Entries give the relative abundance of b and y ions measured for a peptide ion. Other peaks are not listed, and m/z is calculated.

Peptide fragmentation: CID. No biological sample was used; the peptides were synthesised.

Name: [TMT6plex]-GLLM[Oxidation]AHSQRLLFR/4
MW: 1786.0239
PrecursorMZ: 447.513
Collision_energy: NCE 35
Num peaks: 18
352.732 35 y5^2
376.553 18 y9^3
400.276 41 b2
413.899 12 b9^3
416.761 12 y6^2
425.564 12 y10^3
434.749 12 b6^2
435.271 12 y3
460.277 41 y7^2
489.289 6 b11^3
513.360 53 b3
528.807 53 y8^2
538.311 12 b12^3
548.355 6 y4
564.325 100 y9^2
637.843 18 y10^2
660.395 6 b4
731.432 6 b5

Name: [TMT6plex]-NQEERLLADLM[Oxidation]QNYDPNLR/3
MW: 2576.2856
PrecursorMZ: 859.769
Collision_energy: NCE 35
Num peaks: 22
499.299 100 y4
500.275 16 b6^2
556.817 2 b7^2
592.335 2 b8^2
601.314 10 b3
614.326 2 y5
649.849 43 b9^2
706.391 2 b10^2
730.357 2 b4
779.908 2 b11^2
843.938 4 b12^2
891.432 2 y7
900.959 4 b13^2
924.475 2 y15^2
982.491 4 b14^2
988.997 10 y16^2
999.542 6 b6
1040.004 86 b15^2
1145.552 2 b17^2
1202.094 2 b18^2
1279.610 12 y10
1298.690 4 b9

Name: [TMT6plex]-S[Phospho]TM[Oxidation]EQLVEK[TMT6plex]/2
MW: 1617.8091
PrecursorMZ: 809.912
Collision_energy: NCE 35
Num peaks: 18
359.239 1 y4^2
376.276 100 y1
397.169 31 b1
487.790 12 y6^2
498.216 4 b2
505.318 97 y2
604.387 90 y3
645.252 11 b3
717.471 71 y4
774.294 45 b4
845.529 68 y5
902.353 29 b5
974.572 45 y6
1015.437 36 b6
1114.505 53 b7
1121.607 20 y7
1222.655 65 y8
1243.548 56 b8

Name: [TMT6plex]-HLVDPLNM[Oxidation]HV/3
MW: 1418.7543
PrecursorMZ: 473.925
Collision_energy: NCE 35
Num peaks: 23
240.660 6 b2^2
255.145 2 y2
290.194 19 b3^2
315.157 1 y5^2
347.708 100 b4^2
363.684 68 y6^2
367.229 20 b1
396.234 11 b5^2
402.181 2 y3
421.197 25 y7^2
452.776 33 b6^2
480.313 24 b2
509.798 2 b7^2
516.224 13 y4
527.273 2 y9^2
579.382 20 b3
583.315 3 b8^2
629.308 5 y5
651.845 3 b9^2
694.409 30 b4
726.360 50 y6
791.461 1 b5
841.387 19 y7

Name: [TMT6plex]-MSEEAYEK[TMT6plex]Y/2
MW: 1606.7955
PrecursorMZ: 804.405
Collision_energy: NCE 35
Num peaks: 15
361.211 19 b1
448.243 12 b2
539.339 50 y2
577.285 32 b3
668.382 21 y3
706.328 55 b4
713.868 100 b8^2
777.365 30 b5
831.445 30 y4
902.482 49 y5
940.428 26 b6
1031.525 39 y6
1069.471 53 b7
1160.567 14 y7
1247.599 51 y8

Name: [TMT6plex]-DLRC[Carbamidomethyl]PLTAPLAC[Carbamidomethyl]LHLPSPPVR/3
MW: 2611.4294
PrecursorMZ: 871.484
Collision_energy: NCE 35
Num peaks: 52
345.197 8 b1
371.240 1 y3
383.235 2 y7^2
387.710 2 b4^2
436.237 2 b5^2
451.764 6 y8^2
458.281 4 b2
468.293 6 y4
492.779 3 b6^2
508.306 1 y9^2
543.302 12 b7^2
555.325 5 y5
578.821 13 b8^2
588.321 6 y10^2
614.382 2 b3
623.840 5 y11^2
627.347 8 b9^2
652.378 100 y6
680.382 3 y12^2
683.889 9 b10^2
719.408 18 b11^2
728.908 15 y13^2
764.427 4 y14^2
765.462 26 y7
774.413 4 b4
799.423 28 b12^2
814.951 5 y15^2
855.965 40 b13^2
902.521 32 y8
924.495 71 b14^2
981.037 59 b15^2
984.550 3 b6
1000.034 4 y18^2
1015.605 6 y9
1029.563 5 b16^2
1073.079 4 b17^2
1085.598 7 b7
1121.605 2 b18^2
1134.627 25 y20^2
1156.635 12 b8
1170.132 4 b19^2
1175.635 8 y10
1219.666 12 b20^2
1246.672 5 y11
1253.687 1 b9
1359.757 2 y12
1366.771 4 b10
1437.809 3 b11
1456.809 6 y13
1527.846 1 y14
1628.894 1 y15
1710.923 3 b13

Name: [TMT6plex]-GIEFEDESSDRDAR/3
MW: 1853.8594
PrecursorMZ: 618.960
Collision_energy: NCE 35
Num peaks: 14
246.156 22 y2
259.146 3 y4^2
403.691 2 y7^2
468.212 2 y8^2
525.726 2 y9^2
529.318 3 b3
663.781 1 y11^2
676.387 2 b4
747.849 1 b11^2
805.429 100 b5
840.881 2 b13^2
920.456 8 b6
1049.499 2 b7
1338.590 2 b10

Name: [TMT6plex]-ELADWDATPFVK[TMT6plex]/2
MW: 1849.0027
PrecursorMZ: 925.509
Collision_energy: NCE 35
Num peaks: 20
359.213 15 b1
376.276 23 y1
472.297 15 b2
475.344 10 y2
543.334 15 b3
658.361 100 b4
719.465 83 y4
820.513 17 y5
844.440 13 b5
891.550 63 y6
959.467 69 b6
1006.577 17 y7
1030.504 19 b7
1131.552 39 b8
1192.656 57 y8
1307.683 12 y9
1375.673 6 b10
1378.720 9 y10
1474.742 12 b11
1491.804 7 y11

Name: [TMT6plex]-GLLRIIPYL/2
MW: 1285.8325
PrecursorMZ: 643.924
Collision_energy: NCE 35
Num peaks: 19
287.192 9 b1
295.165 24 y2
335.234 54 b4^2
391.776 16 b5^2
392.218 89 y3
400.276 18 b2
444.289 1 y7^2
448.318 63 b6^2
496.845 48 b7^2
505.302 19 y4
513.360 27 b3
578.376 100 b8^2
669.461 11 b4
774.487 7 y6
782.545 15 b5
887.571 14 y7
895.629 82 b6
1000.655 8 y8
1155.745 4 b8

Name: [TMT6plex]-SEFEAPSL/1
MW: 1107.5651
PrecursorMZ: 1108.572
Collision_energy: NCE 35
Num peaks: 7
446.245 8 b2
593.313 10 b3
722.356 67 b4
792.377 1 y7
793.393 100 b5
890.446 4 b6
977.478 10 b7

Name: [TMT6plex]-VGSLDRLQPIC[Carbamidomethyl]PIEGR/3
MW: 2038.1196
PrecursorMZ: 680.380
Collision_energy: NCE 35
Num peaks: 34
232.140 19 y2
329.239 4 b1
366.179 1 y6^2
386.260 1 b2
429.256 10 b6^2
471.247 4 y8^2
473.292 3 b3
474.267 1 y4
485.798 2 b7^2
549.827 16 b8^2
571.320 10 y5
586.376 5 b4
598.353 2 b9^2
654.896 14 b10^2
669.869 23 y11^2
701.403 23 b5
727.383 1 y12^2
731.350 10 y6
734.911 18 b11^2
783.925 6 y13^2
827.441 4 y14^2
839.979 13 b13^2
844.435 3 y7
855.951 29 y15^2
857.504 4 b6
904.501 100 b14^2
933.011 16 b15^2
941.487 85 y8
1069.546 2 y9
1098.647 6 b8
1182.630 5 y10
1308.784 2 b10
1468.814 1 b11
1653.874 1 y14

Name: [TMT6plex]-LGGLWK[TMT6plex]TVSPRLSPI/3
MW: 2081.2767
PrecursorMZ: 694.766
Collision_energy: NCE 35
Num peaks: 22
229.155 3 y2
343.254 5 b1
400.276 3 b2
457.297 3 b3
557.363 15 b6^2
570.381 7 b4
585.372 3 y5
607.887 15 b7^2
657.421 100 b8^2
663.919 8 y10^2
682.425 6 y6
700.937 8 b9^2
749.463 1 b10^2
756.461 10 b5
769.457 9 y7
813.501 2 y12^2
827.514 3 b11^2
842.011 3 y13^2
868.525 5 y8
870.522 30 y14^2
927.572 21 b13^2
969.573 8 y9

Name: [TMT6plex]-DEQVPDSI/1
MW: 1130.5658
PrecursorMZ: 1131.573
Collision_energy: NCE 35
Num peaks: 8
345.197 10 b1
431.214 2 y4
474.240 26 b2
602.298 96 b3
701.367 100 b4
798.419 2 b5
913.446 82 b6
1000.478 13 b7

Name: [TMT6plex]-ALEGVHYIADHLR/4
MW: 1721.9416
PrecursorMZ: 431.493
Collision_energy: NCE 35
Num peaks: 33
175.119 8 y1
213.135 31 y3^2
270.648 8 y4^2
288.203 33 y2
301.207 17 b1
306.167 6 y5^2
342.182 100 y8^3
362.709 12 y6^2
375.205 11 y9^3
394.212 78 y10^3
414.291 33 b2
418.745 29 b6^2
425.262 21 y3
444.240 32 y7^2
474.921 2 y12^3
479.256 19 b11^3
500.277 31 b7^2
512.770 61 y8^2
516.951 5 b12^3
540.289 12 y4
543.334 49 b3
556.819 19 b8^2
590.815 17 y10^2
592.337 12 b9^2
600.355 50 b4
611.326 23 y5
649.851 39 b10^2
655.336 4 y11^2
699.424 40 b5
711.878 3 y12^2
718.380 1 b11^2
724.410 7 y6
887.473 4 y7